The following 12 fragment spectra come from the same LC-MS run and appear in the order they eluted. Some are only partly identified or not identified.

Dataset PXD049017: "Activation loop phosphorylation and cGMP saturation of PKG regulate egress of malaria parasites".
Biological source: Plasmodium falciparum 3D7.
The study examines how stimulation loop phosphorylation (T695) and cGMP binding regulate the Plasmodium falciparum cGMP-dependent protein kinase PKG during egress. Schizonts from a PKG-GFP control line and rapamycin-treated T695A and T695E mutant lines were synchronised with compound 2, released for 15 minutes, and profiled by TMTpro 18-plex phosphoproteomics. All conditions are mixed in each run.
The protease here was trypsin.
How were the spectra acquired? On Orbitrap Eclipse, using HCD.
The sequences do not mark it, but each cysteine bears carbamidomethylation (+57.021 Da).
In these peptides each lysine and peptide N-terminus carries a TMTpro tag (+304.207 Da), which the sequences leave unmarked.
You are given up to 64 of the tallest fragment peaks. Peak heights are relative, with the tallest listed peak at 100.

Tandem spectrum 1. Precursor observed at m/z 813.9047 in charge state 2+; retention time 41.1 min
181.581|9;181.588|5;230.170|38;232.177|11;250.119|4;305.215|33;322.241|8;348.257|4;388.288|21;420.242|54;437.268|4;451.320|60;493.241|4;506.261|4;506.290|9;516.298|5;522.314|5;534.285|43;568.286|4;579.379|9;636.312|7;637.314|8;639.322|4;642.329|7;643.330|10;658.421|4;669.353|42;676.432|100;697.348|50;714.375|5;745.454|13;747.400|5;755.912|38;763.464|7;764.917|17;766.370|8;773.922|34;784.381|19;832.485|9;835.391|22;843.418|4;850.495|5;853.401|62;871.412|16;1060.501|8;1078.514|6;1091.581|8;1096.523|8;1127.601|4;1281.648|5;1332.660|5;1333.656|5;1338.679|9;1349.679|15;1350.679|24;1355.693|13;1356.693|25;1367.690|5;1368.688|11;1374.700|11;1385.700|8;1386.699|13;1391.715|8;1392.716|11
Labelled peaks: 451.32 [y1 +K], 579.38 [y2 +Q], 676.43 [y3 +P], 420.24 [b1 +D], 534.29 [b2 +N], 697.35 [b3 +Y], 784.38 [b4 +S], 658.42 [y3-H2O], 745.45 [y4-H3PO4], 832.49 [y5-H3PO4], 766.37 [b4-H2O], 853.40 [b5-H3PO4], 1078.51 [b7-H3PO4], 506.29 [a2], 669.35 [a3], 764.92 [parent-H3PO4++], 305.22 [intact tag]
Potential peptides:
  DNYSS[Phospho]PQK (confidence 0.98)

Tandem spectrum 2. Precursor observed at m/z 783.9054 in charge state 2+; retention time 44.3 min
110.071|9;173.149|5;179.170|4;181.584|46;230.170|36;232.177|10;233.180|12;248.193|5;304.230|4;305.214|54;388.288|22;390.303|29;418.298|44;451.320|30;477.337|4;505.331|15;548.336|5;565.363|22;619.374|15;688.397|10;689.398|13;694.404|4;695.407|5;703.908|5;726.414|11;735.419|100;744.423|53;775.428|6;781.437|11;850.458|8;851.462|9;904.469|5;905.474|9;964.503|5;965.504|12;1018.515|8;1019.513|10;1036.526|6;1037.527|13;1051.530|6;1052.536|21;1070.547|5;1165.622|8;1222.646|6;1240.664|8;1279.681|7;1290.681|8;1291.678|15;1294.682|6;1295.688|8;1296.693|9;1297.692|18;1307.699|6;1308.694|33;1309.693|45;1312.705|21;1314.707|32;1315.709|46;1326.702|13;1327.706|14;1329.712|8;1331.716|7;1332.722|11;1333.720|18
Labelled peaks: 451.32 [y1 +K], 565.36 [y2 +N], 694.40 [y3 +E], 781.44 [y4 +S], 418.30 [b1 +L], 505.33 [b2 +S], 619.37 [b3 +N], 548.34 [y2-NH3], 850.46 [y5-H3PO4], 964.50 [y6-H3PO4], 1051.53 [y7-H3PO4], 688.40 [b4-H3PO4], 775.43 [b5-H3PO4], 904.47 [b6-H3PO4], 1018.52 [b7-H3PO4], 390.30 [a1], 477.34 [a2], 305.21 [intact tag]
Potential peptides:
  LSNS[Phospho]SENK (confidence 0.90)
  LSNSS[Phospho]ENK (confidence 0.05)
Localization is not certain.

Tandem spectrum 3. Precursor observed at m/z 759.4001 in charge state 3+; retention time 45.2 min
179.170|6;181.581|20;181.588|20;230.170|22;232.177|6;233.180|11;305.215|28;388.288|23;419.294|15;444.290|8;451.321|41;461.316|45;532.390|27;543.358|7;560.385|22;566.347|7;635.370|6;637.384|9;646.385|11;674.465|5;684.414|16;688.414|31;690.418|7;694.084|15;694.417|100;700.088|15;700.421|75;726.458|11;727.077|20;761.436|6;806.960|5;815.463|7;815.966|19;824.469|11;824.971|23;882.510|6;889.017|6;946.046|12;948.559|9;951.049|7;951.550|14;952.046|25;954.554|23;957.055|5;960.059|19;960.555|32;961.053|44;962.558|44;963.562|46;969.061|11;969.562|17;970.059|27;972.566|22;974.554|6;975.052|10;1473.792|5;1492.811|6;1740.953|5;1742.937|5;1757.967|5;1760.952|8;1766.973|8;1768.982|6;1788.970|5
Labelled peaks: 451.32 [y1 +K], 566.35 [y2 +D], 637.38 [y3 +A], 461.32 [b1 +R], 560.39 [b2 +V], 543.36 [b2-NH3], 726.46 [b4-H3PO4], 532.39 [a2], 305.22 [intact tag]
Potential peptides:
  RVPS[Phospho]SS[Phospho]EKADK (confidence 0.35)
  RVPS[Phospho]S[Phospho]SEKADK (confidence 0.25)
  RVPSS[Phospho]S[Phospho]EKADK (confidence 0.25)
Localization is not certain.

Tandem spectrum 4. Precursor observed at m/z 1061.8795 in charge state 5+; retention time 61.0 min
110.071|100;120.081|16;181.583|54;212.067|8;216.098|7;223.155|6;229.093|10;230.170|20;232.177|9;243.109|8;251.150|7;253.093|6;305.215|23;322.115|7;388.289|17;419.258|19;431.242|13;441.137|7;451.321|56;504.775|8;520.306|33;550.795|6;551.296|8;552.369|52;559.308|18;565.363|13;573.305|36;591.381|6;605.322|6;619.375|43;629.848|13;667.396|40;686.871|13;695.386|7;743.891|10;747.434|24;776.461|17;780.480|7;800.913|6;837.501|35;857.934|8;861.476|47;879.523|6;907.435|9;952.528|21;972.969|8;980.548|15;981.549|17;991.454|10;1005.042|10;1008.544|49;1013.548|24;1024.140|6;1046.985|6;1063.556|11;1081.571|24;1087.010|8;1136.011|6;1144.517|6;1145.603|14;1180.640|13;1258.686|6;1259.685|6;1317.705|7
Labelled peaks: 451.32 [y1 +K], 552.37 [y2 +T], 667.40 [y3 +D], 780.48 [y4 +L], 837.50 [y5 +G], 952.53 [y6 +D], 1081.57 [y7 +E], 1180.64 [y8 +V], 1317.71 [y9 +H], 419.26 [b1 +N], 520.31 [b2 +T], 619.38 [b3 +V], 747.43 [b4 +Q], 861.48 [b5 +N], 1008.54 [b6 +F], 1145.60 [b7 +H], 573.31 [b7++], 1258.69 [b8 +I], 629.85 [b8++], 686.87 [b9++ +N], 743.89 [b10++ +N], 800.91 [b11++ +N], 857.93 [b12++ +N], 1063.56 [y7-H2O], 591.38 [a3], 980.55 [a6], 216.10 [internal-NT], 223.16 [internal-HI-CO], 229.09 [internal-NN], 243.11 [internal-QN], 251.15 [internal-HI], 253.09 [internal-DH], 110.07 [immonium H], 120.08 [immonium F], 305.22 [intact tag], 981.55 [a6 M+1], 1259.69 [b8 M+1]
Potential peptides:
  NTVQNFHINNNNDNNNDNNNTQQLQHNNNS[Phospho]DHVEDGLDTK (confidence 0.65)
  NTVQNFHINNNNDNNNDNNNT[Phospho]QQLQHNNNSDHVEDGLDTK (confidence 0.35)
Localization is not certain.

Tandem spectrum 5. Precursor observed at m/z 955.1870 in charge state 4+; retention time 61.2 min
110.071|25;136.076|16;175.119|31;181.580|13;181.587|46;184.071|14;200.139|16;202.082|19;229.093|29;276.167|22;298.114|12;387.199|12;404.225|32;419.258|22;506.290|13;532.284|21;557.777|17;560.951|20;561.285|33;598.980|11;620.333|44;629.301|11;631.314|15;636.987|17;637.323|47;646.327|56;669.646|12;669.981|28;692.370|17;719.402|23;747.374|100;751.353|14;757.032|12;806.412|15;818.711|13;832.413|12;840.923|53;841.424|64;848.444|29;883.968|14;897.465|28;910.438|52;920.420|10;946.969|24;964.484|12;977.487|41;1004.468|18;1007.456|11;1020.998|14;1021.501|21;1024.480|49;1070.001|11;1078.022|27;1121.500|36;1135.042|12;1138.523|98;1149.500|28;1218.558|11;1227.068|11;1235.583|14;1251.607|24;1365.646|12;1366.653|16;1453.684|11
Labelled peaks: 175.12 [y1 +R], 276.17 [y2 +T], 404.23 [y3 +Q], 532.28 [y4 +Q], 646.33 [y5 +N], 747.37 [y6 +T], 910.44 [y7 +Y], 1024.48 [y8 +N], 1138.52 [y9 +N], 1251.61 [y10 +I], 1365.65 [y11 +N], 419.26 [b1 +N], 506.29 [b2 +S], 620.33 [b3 +N], 719.40 [b4 +V], 848.44 [b5 +E], 977.49 [b6 +E], 557.78 [b7++ +H], 692.37 [b9++ +LR], 806.41 [b11++ +NN], 669.65 [b14+++ +S[Phospho]ID], 387.20 [y3-NH3], 629.30 [y5-NH3], 1007.46 [y8-NH3], 1121.50 [y9-NH3], 840.92 [b12-H3PO4++], 897.47 [b13-H3PO4++], 184.07 [internal-SN-H2O], 202.08 [internal-SN], 229.09 [internal-NN], 110.07 [immonium H], 136.08 [immonium Y], 669.98 [b14+++ M+1], 841.42 [b12-H3PO4++ M+1], 1366.65 [y11 M+1]
Potential peptides:
  NSNVEEHLRNNS[Phospho]IDMNNSNINNYTNQQTR (confidence 0.98)

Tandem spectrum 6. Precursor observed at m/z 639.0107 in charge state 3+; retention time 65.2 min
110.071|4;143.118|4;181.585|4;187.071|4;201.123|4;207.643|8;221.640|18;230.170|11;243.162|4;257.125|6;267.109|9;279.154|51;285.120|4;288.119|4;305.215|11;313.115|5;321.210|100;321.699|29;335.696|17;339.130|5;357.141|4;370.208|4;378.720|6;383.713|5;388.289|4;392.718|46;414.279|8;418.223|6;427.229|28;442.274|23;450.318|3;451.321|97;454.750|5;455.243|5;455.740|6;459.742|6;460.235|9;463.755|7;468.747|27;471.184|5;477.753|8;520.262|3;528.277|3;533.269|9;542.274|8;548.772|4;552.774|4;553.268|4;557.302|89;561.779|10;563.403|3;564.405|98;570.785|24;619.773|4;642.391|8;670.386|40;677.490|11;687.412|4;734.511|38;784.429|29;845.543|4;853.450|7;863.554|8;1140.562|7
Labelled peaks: 451.32 [y1 +K], 564.41 [y2 +I], 677.49 [y3 +I], 734.51 [y4 +G], 863.55 [y5 +E], 442.27 [b1 +H], 221.64 [b1++], 557.30 [b2 +D], 279.15 [b2++], 670.39 [b3 +I], 335.70 [b3++], 784.43 [b4 +N], 392.72 [b4++], 619.77 [b8++], 845.54 [y5-H2O], 383.71 [b4-H2O++], 853.45 [b5-H3PO4], 427.23 [b5-H3PO4++], 477.75 [b6-H3PO4++], 542.27 [b7-H3PO4++], 1140.56 [b8-H3PO4], 570.79 [b8-H3PO4++], 414.28 [a1], 642.39 [a3], 187.07 [internal-EG], 288.12 [internal-TEG], 110.07 [immonium H], 305.22 [intact tag]
Potential peptides:
  HDINS[Phospho]TEGIIK (confidence 0.98)

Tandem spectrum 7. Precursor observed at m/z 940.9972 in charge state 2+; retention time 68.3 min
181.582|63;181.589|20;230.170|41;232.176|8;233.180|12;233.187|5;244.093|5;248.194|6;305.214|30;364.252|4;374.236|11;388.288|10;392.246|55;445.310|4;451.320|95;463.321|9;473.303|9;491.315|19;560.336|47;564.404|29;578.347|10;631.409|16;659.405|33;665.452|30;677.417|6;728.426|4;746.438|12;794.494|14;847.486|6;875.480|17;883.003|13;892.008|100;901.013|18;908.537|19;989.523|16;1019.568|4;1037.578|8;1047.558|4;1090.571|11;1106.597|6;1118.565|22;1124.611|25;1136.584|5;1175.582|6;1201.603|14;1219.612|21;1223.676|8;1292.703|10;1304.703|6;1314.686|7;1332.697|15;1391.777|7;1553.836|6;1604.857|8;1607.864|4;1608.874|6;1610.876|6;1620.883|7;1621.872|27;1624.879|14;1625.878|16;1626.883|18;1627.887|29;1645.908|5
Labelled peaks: 451.32 [y1 +K], 564.40 [y2 +I], 665.45 [y3 +T], 794.49 [y4 +E], 908.54 [y5 +N], 1037.58 [y6 +E], 392.25 [b1 +S], 491.32 [b2 +V], 578.35 [b3 +S], 677.42 [b4 +V], 1019.57 [y6-H2O], 1106.60 [y7-H3PO4], 1292.70 [y9-H3PO4], 1391.78 [y10-H3PO4], 473.30 [b2-H2O], 560.34 [b3-H2O], 659.41 [b4-H2O], 746.44 [b5-H3PO4], 875.48 [b6-H3PO4], 989.52 [b7-H3PO4], 1118.57 [b8-H3PO4], 1219.61 [b9-H3PO4], 1332.70 [b10-H3PO4], 364.25 [a1], 463.32 [a2], 892.01 [parent-H3PO4++], 244.09 [internal-EN], 305.21 [intact tag]
Potential peptides:
  SVSVS[Phospho]ENETIK (confidence 0.55)
  SVS[Phospho]VSENETIK (confidence 0.45)
Localization is not certain.

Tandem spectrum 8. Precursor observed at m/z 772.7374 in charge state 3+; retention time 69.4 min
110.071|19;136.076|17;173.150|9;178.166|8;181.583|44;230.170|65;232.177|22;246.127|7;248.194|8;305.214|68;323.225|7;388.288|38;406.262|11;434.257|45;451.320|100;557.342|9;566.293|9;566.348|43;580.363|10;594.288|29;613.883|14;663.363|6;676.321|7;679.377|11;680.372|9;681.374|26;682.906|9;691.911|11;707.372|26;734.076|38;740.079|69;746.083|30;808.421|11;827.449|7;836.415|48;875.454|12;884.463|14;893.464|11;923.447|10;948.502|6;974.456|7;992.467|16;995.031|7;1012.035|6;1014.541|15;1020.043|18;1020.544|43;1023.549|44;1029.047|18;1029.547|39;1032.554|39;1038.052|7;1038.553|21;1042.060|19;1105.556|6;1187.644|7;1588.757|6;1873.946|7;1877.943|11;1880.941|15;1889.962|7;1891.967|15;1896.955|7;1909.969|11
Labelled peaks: 451.32 [y1 +K], 566.35 [y2 +D], 681.37 [y3 +D], 557.34 [y4++ +K], 613.88 [y5++ +L], 434.26 [b1 +E], 594.29 [b2 +C], 707.37 [b3 +L], 836.42 [b4 +E], 923.45 [b5 +S], 663.36 [y3-H2O], 691.91 [y7-H3PO4++], 992.47 [b6-H3PO4], 1105.56 [b7-H3PO4], 884.46 [b10-H3PO4++], 406.26 [a1], 566.29 [a2], 679.38 [a3], 808.42 [a4], 740.08 [parent-H3PO4+++], 305.21 [intact tag]
Potential peptides:
  ECLESS[Phospho]LKDDK (confidence 0.95)

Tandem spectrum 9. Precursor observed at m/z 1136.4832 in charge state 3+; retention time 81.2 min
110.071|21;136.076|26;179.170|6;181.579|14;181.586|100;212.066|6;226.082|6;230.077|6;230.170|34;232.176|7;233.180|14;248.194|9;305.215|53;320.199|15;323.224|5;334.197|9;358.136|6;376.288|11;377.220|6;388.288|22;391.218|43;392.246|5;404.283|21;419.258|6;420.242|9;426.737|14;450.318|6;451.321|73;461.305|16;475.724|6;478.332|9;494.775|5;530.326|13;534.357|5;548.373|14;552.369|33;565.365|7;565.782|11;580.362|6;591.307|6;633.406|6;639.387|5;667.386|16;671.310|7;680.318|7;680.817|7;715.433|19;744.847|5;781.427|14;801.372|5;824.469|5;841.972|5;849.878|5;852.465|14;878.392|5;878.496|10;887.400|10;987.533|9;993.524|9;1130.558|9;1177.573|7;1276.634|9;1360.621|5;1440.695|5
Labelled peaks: 451.32 [y1 +K], 552.37 [y2 +T], 715.43 [y3 +Y], 878.50 [y4 +Y], 993.52 [y5 +D], 404.28 [b1 +V], 461.31 [b2 +G], 475.72 [b6++], 534.36 [y2-H2O], 1177.57 [y7-H3PO4], 1276.63 [y8-H3PO4], 530.33 [b3-H3PO4], 667.39 [b4-H3PO4], 334.20 [b4-H3PO4++], 781.43 [b5-H3PO4], 391.22 [b5-H3PO4++], 852.47 [b6-H3PO4], 426.74 [b6-H3PO4++], 1130.56 [b8-H3PO4], 565.78 [b8-H3PO4++], 680.32 [b10-H3PO4++], 801.37 [b12-H3PO4++], 376.29 [a1], 230.08 [internal-DN], 358.14 [internal-NDQ], 110.07 [immonium H], 136.08 [immonium Y], 305.22 [intact tag], 680.82 [b10-H3PO4++ M+1]
Potential peptides:
  VGS[Phospho]HNAYDNDQNNGYVS[Phospho]DDYYTK (confidence 0.95)

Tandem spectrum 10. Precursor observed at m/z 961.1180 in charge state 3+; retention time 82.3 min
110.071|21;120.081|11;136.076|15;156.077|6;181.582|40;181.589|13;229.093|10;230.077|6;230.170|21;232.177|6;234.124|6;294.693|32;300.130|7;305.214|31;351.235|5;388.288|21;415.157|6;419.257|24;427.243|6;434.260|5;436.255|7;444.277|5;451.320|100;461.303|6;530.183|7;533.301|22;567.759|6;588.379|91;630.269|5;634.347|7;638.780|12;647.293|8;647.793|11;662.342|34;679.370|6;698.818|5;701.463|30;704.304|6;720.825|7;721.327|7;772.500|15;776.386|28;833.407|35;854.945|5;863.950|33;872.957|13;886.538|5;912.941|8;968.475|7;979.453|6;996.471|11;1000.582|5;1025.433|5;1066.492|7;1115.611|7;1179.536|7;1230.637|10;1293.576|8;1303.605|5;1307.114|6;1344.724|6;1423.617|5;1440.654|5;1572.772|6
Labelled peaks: 451.32 [y1 +K], 588.38 [y2 +H], 294.69 [y2++], 701.46 [y3 +L], 351.24 [y3++], 772.50 [y4 +A], 886.54 [y5 +N], 1000.58 [y6 +N], 1115.61 [y7 +D], 1230.64 [y8 +D], 419.26 [b1 +N], 533.30 [b2 +N], 662.34 [b3 +E], 776.39 [b4 +N], 833.41 [b5 +G], 996.47 [b6 +Y], 1179.54 [b8-H3PO4], 1293.58 [b9-H3PO4], 1440.65 [b10-H3PO4], 634.35 [a3], 968.48 [a6], 229.09 [internal-NN], 230.08 [internal-DN], 300.13 [internal-NNA], 415.16 [internal-NENG], 110.07 [immonium H], 120.08 [immonium F], 136.08 [immonium Y], 305.21 [intact tag]
Potential peptides:
  NNENGYS[Phospho]NNFLDDNNALHK (confidence 0.99)

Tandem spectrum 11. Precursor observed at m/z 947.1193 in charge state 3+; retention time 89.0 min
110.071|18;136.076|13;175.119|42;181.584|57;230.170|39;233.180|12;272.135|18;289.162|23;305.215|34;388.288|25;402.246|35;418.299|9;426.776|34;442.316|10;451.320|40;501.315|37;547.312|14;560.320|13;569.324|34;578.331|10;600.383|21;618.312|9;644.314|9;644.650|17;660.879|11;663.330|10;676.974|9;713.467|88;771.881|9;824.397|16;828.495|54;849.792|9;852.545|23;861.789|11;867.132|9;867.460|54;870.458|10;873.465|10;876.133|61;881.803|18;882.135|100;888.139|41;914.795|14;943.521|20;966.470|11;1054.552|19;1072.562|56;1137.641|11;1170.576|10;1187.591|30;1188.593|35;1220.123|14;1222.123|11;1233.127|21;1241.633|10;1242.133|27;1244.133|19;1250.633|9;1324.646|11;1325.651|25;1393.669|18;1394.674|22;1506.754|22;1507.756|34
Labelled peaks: 175.12 [y1 +R], 289.16 [y2 +N], 402.25 [y3 +I], 501.32 [y4 +V], 600.38 [y5 +V], 713.47 [y6 +L], 828.50 [y7 +D], 943.52 [y8 +D], 1072.56 [y9 +E], 1187.59 [y10 +D], 1324.65 [y11 +H], 852.55 [b2 +KD], 426.78 [b2++], 618.31 [b5++ +TS[Phospho]D], 272.14 [y2-NH3], 1054.55 [y9-H2O], 1393.67 [y12-H3PO4], 1506.75 [y13-H3PO4], 1137.64 [b5-H3PO4], 569.32 [b5-H3PO4++], 110.07 [immonium H], 305.22 [intact tag], 1188.59 [y10 M+1], 1394.67 [y12-H3PO4 M+1], 1507.76 [y13-H3PO4 M+1]
Potential peptides:
  KDTS[Phospho]DIS[Phospho]HDEDDLVVINR (confidence 0.55)
  KDT[Phospho]SDIS[Phospho]HDEDDLVVINR (confidence 0.40)
Localization is not certain.

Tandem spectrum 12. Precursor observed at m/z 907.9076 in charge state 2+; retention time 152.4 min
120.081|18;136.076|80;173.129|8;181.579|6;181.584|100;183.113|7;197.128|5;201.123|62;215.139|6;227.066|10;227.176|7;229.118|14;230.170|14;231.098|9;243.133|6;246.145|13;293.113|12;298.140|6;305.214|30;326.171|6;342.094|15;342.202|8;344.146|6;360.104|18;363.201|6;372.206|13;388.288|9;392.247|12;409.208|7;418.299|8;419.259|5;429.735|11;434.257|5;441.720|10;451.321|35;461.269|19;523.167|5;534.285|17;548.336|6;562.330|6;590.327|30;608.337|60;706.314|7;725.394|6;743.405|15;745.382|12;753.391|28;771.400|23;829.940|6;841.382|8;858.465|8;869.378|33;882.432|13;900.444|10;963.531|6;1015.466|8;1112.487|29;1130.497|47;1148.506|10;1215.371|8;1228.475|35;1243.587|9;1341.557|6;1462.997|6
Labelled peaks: 246.15 [y2 +IN], 392.25 [b1 +S], 706.31 [b3 +S[Phospho]F], 869.38 [b4 +Y], 1228.48 [b7 +EDD], 1341.56 [b8 +L], 229.12 [y2-NH3], 344.15 [y3-NH3], 461.27 [b2-H3PO4], 608.34 [b3-H3PO4], 771.40 [b4-H3PO4], 900.44 [b5-H3PO4], 1015.47 [b6-H3PO4], 1130.50 [b7-H3PO4], 1243.59 [b8-H3PO4], 841.38 [a4], 342.09 [internal-EDD-H2O], 342.20 [internal-DLL], 360.10 [internal-EDD], 523.17 [internal-YEDD], 120.08 [immonium F], 136.08 [immonium Y], 305.21 [intact tag]
Potential peptides:
  SS[Phospho]FYEDDLLDIN (confidence 0.98)